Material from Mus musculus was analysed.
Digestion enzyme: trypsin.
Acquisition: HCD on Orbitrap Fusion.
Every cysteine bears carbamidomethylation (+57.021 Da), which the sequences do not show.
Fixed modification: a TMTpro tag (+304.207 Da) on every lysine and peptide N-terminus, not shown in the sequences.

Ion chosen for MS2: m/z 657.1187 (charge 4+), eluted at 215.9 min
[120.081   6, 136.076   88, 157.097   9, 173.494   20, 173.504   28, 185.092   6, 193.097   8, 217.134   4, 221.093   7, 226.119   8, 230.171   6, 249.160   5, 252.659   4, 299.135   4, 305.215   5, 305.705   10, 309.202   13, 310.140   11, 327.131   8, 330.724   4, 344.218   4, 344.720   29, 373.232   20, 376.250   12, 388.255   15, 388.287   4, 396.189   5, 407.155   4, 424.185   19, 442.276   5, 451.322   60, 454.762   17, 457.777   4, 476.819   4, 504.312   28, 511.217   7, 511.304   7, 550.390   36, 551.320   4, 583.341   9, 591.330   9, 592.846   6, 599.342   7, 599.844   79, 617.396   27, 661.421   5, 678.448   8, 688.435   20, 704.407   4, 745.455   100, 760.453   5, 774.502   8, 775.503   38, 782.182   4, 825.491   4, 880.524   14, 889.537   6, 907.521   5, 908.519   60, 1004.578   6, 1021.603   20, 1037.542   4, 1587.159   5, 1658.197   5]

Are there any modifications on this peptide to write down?
No, none.

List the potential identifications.
AQIAGYLYGVSPPDNPQVK
Reliability: 99%

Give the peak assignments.
* 745.455 = b5
* 136.076 = imm(Y)
* 599.844 = y8^2
* 908.519 = b6
* 451.322 = y1
* 775.503 = y4
* 550.390 = y2
* 504.312 = b2
* 617.396 = b3
* 688.435 = b4
* 1021.603 = b7
* 424.185 = PPDN internal
* 388.255 = y4^2
* 880.524 = a6
* 376.250 = b1
* 310.140 = PPD internal
* 157.097 = GV internal
* 591.330 = y8-NH3^2
* 226.119 = PQ internal
* 327.131 = PDN internal
* 678.448 = y3
* 193.097 = GY-CO internal
* 221.093 = GY internal
* 185.092 = SP internal
* 1004.578 = y6
* 661.421 = y3-NH3
* 305.215 = cleaved tag
* 551.320 = y7^2